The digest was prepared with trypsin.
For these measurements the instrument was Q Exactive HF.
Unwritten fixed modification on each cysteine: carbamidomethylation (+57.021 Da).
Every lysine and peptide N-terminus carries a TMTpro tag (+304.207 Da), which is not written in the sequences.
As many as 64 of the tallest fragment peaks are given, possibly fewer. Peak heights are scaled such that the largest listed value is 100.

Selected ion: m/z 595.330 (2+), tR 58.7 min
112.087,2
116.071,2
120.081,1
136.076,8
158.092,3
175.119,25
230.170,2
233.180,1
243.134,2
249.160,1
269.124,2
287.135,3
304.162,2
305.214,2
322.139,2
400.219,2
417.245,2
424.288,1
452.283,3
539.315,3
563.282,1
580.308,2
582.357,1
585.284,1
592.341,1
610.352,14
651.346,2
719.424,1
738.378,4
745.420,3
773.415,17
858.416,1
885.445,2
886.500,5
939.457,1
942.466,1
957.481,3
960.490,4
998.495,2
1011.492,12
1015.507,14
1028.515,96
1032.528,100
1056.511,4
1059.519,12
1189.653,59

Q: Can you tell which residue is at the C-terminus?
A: Arginine, i.e. R.

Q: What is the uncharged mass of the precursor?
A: Neutral mass: 1188.645 Da; formula: (m/z − 1.00728) × 2.

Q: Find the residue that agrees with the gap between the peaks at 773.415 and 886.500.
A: The peaks are 113.085 apart, matching leucine or isoleucine (L/I) with residue mass 113.084.

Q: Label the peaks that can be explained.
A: imm(R-NH3) (112.087), imm(F) (120.081), imm(Y) (136.076), y1-NH3 (158.092), y1 (175.119), y2-NH3 (287.135), y2 (304.162), intact tag (305.214), int SAY (322.139), y3-NH3 (400.219), y3 (417.245), a1 (424.288), b1 (452.283), b2 (539.315), y4-NH3 (563.282), y4 (580.308), a3 (582.357), b3-H2O (592.341), b3 (610.352), y5 (651.346), y6 (738.378), a4 (745.420), b4 (773.415), b5 (886.500), precursor (1189.653)

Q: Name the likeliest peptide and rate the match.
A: {"FSAYLER": "99%"}